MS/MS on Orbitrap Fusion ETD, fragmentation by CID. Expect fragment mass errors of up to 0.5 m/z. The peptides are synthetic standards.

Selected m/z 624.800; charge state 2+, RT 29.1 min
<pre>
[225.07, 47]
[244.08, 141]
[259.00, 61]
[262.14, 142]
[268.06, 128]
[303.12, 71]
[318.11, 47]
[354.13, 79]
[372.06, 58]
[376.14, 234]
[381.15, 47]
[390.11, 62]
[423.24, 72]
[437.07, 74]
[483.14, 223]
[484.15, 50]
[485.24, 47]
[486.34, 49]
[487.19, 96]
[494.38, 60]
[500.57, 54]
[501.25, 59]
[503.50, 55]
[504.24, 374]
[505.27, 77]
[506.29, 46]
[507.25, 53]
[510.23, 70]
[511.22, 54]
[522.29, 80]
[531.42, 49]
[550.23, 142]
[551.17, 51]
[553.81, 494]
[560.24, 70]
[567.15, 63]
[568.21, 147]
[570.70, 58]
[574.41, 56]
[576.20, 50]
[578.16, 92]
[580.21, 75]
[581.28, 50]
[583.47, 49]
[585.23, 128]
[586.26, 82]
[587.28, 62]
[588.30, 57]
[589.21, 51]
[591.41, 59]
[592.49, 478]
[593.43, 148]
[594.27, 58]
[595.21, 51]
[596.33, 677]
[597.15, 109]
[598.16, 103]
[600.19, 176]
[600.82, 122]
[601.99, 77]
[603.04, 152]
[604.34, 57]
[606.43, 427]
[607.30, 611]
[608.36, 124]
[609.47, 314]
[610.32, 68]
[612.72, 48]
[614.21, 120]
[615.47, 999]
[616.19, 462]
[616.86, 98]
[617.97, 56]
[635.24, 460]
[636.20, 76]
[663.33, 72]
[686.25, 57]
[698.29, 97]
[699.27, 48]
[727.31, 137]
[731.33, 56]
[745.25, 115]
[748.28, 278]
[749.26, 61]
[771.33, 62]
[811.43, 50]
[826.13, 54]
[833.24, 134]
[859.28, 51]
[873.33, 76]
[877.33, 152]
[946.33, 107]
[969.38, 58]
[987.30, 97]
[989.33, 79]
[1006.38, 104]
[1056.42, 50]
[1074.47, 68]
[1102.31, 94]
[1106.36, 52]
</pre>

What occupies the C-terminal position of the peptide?
R = arginine.

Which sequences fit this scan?
ELEELMQNSR
Confidence in the match: 99%

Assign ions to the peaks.
615.47	precursor-H2O^2
596.33	b5-H2O
635.24	y5
504.24	y4
748.28	y6
376.14	y3
483.14	b4-H2O
877.33	y7
262.14	y2
244.08	y2-H2O
727.31	b6-H2O
614.21	b5
745.25	b6
597.15	b5-H2O M+1
1006.38	y8
987.30	b8
487.19	y4-NH3
354.13	b3-H2O
505.27	y4 M+1
636.20	y5 M+1
873.33	b7
1074.47	b9
749.26	y6 M+1
501.25	b4
372.06	b3
969.38	b8-H2O
731.33	y6-NH3
859.28	y7-H2O
1056.42	b9-H2O
225.07	b2-H2O

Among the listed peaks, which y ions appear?
y2, y3, y4, y5, y6, y7 and y8.